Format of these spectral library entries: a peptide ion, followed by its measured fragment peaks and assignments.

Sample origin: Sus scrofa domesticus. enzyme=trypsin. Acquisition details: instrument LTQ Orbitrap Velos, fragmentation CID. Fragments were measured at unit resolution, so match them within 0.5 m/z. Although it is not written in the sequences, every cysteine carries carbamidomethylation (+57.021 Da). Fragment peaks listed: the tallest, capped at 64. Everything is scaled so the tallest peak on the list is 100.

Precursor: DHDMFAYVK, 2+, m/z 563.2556
180.05/6  190.04/8  208.12/9  225.27/14 [a2]  235.16/24 [b2-H2O]  236.15/11
246.32/17 [y2]  253.11/96 [b2]  333.22/8  350.22/39 [b3-H2O]  351.22/8  368.15/20 [b3]
409.43/16 [y3]  418.03/8  444.08/6  480.39/13 [y4]  481.27/12  482.49/9
499.17/10 [b4]  500.20/5  501.19/6  504.10/7  505.92/66 [y8 2+]  506.80/7
511.55/11  512.39/5  523.65/12  524.42/9  525.74/6  531.37/10
532.29/5  536.56/16  537.40/6  539.08/6  626.81/7  627.46/32 [y5]
628.40/21  646.30/10 [b5]  682.33/8  683.45/5  699.50/19  717.34/18 [b6]
722.13/6  723.62/8  724.67/5  737.61/5  758.52/56 [y6]  759.54/13 [y6 13C]
823.65/5  824.85/8  845.50/16  862.34/10 [b7-H2O]  863.40/9  864.53/8
873.46/100 [y7]  874.58/44 [y7 13C]  875.54/14  880.50/22 [b7]  881.44/20  956.65/9
961.42/6 [b8-H2O]  979.55/20 [b8]  980.50/13 [b8 13C]  981.47/6
Confidence: near certain, 99%

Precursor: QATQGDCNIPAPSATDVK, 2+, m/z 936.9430
361.27/2 [y3]  385.35/2  394.24/3  462.46/2  472.37/2  533.44/2 [y5]
549.23/2  560.24/2  583.23/3 [b6-H2O]  584.26/3  601.37/4 [b6]  640.40/5
653.32/2  671.42/2  681.65/2  699.47/3 [y7-H2O]  717.42/33 [y7]  718.40/7 [y7 13C]
726.37/2  739.40/2  757.48/2  761.58/2  788.50/5 [y8]  789.42/3
804.50/2  840.40/2  841.38/4  857.38/1 [b8-H2O]  858.38/2 [b8-NH3]  867.60/2
868.50/3 [y9-NH3]  885.53/100 [y9]  886.52/27 [y9 13C]  887.41/2  942.57/2  952.53/2
953.56/7  954.50/2  970.38/8 [b9-H2O]  971.42/40 [b9-NH3]  972.46/11 [b9-NH3 13C]  988.49/5 [b9]
989.57/6  998.65/8 [y10]  999.63/2 [y10 13C]  1076.81/2  1112.79/2 [y11]  1122.60/2
1126.52/2  1138.70/2  1139.55/2 [b11-NH3]  1156.59/8 [b11]  1157.47/3 [b11 13C]  1160.46/2
1272.72/3 [y12]  1273.64/3 [y12 13C]  1274.73/2  1387.65/3 [y13]  1411.75/2 [b14]  1436.96/2
1444.64/3 [y14]  1574.75/2  1609.90/2 [b16-H2O]  1726.76/2
Confidence: near certain, 99%

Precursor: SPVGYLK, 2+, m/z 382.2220
120.17/7  129.13/9 [y1-H2O]  130.19/11 [y1-NH3]  147.08/7 [y1]  147.95/2  157.04/44 [a2]
158.20/3  159.02/20  185.10/74 [b2]  186.21/4  191.15/11  197.21/4
201.31/3  207.17/5  213.23/12  214.26/3  219.13/4  225.17/5
260.30/2 [y2]  264.57/4  266.30/14 [b3-H2O]  267.22/3  284.26/17 [b3]  285.29/4
290.28/19 [y5 2+]  295.20/2  321.29/3  323.04/2  337.90/4  338.90/82 [y6 2+]
339.70/6  340.58/2  341.54/8  347.31/4  348.19/2  350.86/4
406.21/2  418.48/3  423.30/5 [y3]  424.33/3  442.93/2  480.34/100 [y4]
481.39/26 [y4 13C]  491.90/3  504.43/3 [b5]  515.58/3  546.39/14  551.39/62
552.38/10  561.54/2  579.41/86 [y5]  580.41/34 [y5 13C]  589.39/5  599.38/5 [b6-H2O]
600.42/5  601.48/2  617.44/9 [b6]  618.46/4 [b6 13C]  635.47/6  636.55/2
664.48/2  665.69/4  676.55/4 [y6]  677.40/2
Confidence: near certain, 99%